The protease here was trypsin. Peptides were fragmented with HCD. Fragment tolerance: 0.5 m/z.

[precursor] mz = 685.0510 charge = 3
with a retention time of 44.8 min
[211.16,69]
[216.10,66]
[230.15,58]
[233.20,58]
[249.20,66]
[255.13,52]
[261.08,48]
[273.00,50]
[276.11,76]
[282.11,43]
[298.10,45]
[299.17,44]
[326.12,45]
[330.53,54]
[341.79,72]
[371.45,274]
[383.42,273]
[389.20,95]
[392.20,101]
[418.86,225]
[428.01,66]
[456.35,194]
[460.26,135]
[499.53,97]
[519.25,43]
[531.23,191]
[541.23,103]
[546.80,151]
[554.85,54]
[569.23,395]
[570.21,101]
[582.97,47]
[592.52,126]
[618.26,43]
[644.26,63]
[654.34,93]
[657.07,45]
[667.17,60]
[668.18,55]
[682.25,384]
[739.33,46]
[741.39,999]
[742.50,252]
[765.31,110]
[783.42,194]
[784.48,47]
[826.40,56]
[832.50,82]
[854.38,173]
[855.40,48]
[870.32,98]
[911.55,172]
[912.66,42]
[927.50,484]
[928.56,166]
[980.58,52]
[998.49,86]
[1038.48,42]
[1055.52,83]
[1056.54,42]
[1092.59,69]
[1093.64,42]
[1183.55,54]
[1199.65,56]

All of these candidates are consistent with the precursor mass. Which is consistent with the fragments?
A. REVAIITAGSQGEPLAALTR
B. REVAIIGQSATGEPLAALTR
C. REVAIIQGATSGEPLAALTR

The answer is A, REVAIITAGSQGEPLAALTR.

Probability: 99%
Annotation: 276.11 (y2), 341.79 (b6(2+)), 371.45 (y7(2+)), 389.20 (y3), 392.20 (b7(2+)), 456.35 (b9(2+)), 460.26 (y4), 499.53 (b10(2+)), 519.25 (y10-H2O(2+)), 531.23 (y5), 541.23 (a5), 569.23 (b5), 570.21 (b5 isotope), 592.52 (b12(2+)), 644.26 (y6), 654.34 (a6), 682.25 (b6), 741.39 (y7), 742.50 (y7 isotope), 765.31 (b7-H2O), 783.42 (b7), 784.48 (b7 isotope), 854.38 (b8), 855.40 (b8 isotope), 870.32 (y8), 911.55 (b9), 912.66 (b9 isotope), 927.50 (y9), 928.56 (y9 isotope), 980.58 (b10-H2O), 998.49 (b10), 1038.48 (y10-NH3), 1055.52 (y10), 1056.54 (y10 isotope), 1183.55 (b12), 1199.65 (y12)